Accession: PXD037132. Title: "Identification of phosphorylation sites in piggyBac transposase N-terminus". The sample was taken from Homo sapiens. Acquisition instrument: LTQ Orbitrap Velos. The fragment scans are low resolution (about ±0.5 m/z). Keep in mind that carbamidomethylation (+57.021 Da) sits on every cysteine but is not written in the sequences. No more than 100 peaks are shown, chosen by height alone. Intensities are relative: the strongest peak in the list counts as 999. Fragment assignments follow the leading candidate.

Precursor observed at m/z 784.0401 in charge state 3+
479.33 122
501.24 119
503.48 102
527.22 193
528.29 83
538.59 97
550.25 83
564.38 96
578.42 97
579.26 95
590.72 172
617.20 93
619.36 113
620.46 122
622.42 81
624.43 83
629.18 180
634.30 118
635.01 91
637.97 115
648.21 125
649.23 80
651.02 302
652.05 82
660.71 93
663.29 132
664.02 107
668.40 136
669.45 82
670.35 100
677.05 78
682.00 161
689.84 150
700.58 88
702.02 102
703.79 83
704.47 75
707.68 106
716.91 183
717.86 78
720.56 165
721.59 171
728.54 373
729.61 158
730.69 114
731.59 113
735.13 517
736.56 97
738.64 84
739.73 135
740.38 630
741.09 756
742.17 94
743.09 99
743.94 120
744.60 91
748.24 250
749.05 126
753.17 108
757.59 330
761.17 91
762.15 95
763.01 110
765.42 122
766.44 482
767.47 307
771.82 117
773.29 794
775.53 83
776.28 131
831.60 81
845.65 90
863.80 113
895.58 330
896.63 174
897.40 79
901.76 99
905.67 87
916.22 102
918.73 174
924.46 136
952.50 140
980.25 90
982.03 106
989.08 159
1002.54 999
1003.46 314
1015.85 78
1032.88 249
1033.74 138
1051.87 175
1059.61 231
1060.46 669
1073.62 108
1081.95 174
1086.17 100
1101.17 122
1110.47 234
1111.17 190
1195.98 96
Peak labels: 989.08 y(17)(2+) | 578.42 b(10)(2+) | 716.91 b(12)(2+) +YN | 831.60 b(14)(2+) +QT | 895.58 b(15)(2+) +K | 952.50 b(17)(2+) +GG | 1059.61 b(19)(2+) +VD | 740.38 b(20)(3+) +T | 651.02 b(11)-H2O(2+)
Possible peptides: {"STGKPQM(ox)VM(ox)YYNQTKGGVDTL": "secure, 98%"}
Elemental formula: C100H160N26O35S2; Calculated monoisotopic mass: 2349.0981 Da; Share of listed intensity explained: 12%; Backbone bonds with an ion: 8 of 20; Precursor neutral mass: 2349.098 Da; Order taken from the database: S1-K4, P5-Y10, Y11-N12, Q13-T14, V18-D19